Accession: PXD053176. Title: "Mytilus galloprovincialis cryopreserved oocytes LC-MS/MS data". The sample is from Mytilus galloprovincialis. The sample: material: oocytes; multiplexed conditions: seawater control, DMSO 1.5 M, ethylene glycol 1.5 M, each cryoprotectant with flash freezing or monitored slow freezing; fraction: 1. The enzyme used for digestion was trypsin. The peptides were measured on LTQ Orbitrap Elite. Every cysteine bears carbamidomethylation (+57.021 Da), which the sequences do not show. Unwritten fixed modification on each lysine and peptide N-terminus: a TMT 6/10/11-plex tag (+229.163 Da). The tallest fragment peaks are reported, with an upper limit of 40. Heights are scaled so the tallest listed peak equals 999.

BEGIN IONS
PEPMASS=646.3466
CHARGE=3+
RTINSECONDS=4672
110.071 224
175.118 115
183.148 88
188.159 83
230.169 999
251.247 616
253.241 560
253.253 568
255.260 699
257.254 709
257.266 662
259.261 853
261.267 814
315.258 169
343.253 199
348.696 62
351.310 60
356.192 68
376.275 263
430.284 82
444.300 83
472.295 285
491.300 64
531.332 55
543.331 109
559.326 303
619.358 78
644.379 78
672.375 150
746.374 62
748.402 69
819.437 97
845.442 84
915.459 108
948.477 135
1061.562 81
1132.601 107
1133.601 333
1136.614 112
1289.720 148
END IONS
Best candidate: TVEHGEPIVTNVQER
Conf.: 0.70
Competing matches: another sequence or form, 0.30
Fragment matches: {"y1 +R": 175.118, "y6": 746.374, "y7 +V": 845.442, "b2 +TV": 430.284, "b3 +E": 559.326, "b4²⁺ +H": 348.696, "a3": 531.332, "imm. H": 110.071, "intact tag": 230.169}